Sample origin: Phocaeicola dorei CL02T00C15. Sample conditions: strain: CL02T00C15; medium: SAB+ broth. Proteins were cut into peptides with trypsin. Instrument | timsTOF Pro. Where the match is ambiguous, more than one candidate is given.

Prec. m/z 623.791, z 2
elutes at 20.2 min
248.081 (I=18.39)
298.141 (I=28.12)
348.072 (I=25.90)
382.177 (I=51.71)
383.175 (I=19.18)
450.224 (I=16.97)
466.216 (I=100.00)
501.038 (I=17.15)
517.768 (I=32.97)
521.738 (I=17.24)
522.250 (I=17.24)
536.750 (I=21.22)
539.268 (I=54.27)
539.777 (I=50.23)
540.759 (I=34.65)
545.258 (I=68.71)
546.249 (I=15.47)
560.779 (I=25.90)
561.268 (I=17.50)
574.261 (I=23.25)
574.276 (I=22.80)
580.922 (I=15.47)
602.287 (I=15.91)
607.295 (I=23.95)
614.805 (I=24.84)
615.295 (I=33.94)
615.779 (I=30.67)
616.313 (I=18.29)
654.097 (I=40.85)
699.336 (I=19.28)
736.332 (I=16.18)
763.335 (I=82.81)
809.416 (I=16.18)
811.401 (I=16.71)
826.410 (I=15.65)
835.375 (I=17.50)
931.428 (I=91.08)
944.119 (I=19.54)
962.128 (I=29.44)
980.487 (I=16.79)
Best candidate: VSEPAPTDQM(ox)R (prob. 90%)
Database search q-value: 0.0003; Protein match: SusD/RagB family nutrient-binding outer membrane lipoprotein (E1J06_18920, A0A4R4HEP0); Protein positions: 564-574; Measured neutral mass: 1245.567 Da; Residues whose order the peaks leave open: S2-E3, P4-A5, P6-R11
Assigned peaks: 466.216: y8++ | 931.428: y8 | 763.335: y6 | 382.177: y6++ | 298.141: b3-H2O | 574.261: y10++ | 699.336: y6-CH4SO | 521.738: y9-H2O++ | 602.287: y5-CH4SO